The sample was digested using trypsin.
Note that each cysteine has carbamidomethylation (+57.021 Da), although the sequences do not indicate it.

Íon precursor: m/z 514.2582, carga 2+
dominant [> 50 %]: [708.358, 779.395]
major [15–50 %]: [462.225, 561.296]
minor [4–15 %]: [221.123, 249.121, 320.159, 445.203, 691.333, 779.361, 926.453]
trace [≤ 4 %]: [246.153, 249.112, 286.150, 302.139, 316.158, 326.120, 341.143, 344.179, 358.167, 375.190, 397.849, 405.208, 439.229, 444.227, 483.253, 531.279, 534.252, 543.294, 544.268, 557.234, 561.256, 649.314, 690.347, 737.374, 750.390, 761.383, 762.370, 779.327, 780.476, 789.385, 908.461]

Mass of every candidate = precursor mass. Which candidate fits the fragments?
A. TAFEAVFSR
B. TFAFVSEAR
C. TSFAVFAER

B: TFAFVSEAR. In terms of matched b and y ions, the counts are 2 for A, 7 for B and 0 for C.

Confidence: 0.99
Peak labels: 246.153 (y2) | 375.190 (y3) | 462.225 (y4) | 561.296 (y5) | 708.358 (y6) | 779.395 (y7) | 926.453 (y8) | 249.121 (b2) | 320.159 (b3) | 358.167 (y3-17) | 445.203 (y4-17) | 544.268 (y5-17) | 690.347 (y6-18) | 691.333 (y6-17) | 761.383 (y7-18) | 762.370 (y7-17) | 908.461 (y8-18) | 221.123 (a2) | 405.208 (AFVS internal)